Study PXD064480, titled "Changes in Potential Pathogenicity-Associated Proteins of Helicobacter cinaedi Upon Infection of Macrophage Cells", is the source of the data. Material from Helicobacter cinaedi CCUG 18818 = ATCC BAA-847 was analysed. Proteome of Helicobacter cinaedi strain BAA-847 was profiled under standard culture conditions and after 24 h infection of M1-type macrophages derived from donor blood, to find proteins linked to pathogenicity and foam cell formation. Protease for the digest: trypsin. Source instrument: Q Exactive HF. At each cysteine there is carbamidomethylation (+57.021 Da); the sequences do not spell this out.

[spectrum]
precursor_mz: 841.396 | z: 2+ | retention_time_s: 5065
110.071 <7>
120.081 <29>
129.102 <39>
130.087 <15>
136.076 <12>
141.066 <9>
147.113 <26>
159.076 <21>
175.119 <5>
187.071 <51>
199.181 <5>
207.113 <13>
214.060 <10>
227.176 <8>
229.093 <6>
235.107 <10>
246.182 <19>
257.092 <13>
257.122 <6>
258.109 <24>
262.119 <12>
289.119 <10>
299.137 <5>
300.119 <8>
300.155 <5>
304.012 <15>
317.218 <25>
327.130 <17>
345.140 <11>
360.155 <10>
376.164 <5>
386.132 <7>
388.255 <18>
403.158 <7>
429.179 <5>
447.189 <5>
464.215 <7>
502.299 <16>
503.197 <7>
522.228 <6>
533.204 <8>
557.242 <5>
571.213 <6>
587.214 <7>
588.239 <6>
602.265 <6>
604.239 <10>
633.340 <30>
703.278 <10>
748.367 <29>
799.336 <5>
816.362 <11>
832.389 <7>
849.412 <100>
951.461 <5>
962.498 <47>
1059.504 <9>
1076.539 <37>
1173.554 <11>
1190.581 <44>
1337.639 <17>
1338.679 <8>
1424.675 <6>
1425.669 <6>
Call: GEASFNNLTDMNAAVK [confident]
Modifications: none | Molecular formula: C70H112N20O26S | Calculated monoisotopic mass: 1680.7777 Da | Bonds covered: 14 of 15 | Protein match: Bifunctional purine biosynthesis protein PurH (purH, A0AAI8QHP0) | Location: 236-251 | Organism: Helicobacter cinaedi | Observed mass: 1680.777 Da
Ions assigned: y1 (147.11) | y2 (246.18) | y3 (317.22) | y4 (388.26) | y5 (502.30) | y6 (633.34) | y7 (748.37) | y8 (849.41) | y9 (962.50) | y10 (1076.54) | y11 (1190.58) | y12 (1337.64) | y13 (1424.68) | b2 (187.07) | b3 (258.11) | b4 (345.14) | y1-H2O (129.10) | y1-NH3 (130.09) | y10-NH3 (1059.50) | y11-NH3 (1173.55) | b4-H2O (327.13) | b6-H2O (588.24) | a2 (159.08) | p-H2O^2+ (832.39) | internal-SF-CO (207.11) | internal-NN (229.09) | internal-SF (235.11) | internal-NAA (257.12) | internal-FN (262.12) | internal-FNN (376.16) | immonium F (120.08) | y13 isotope (1425.67)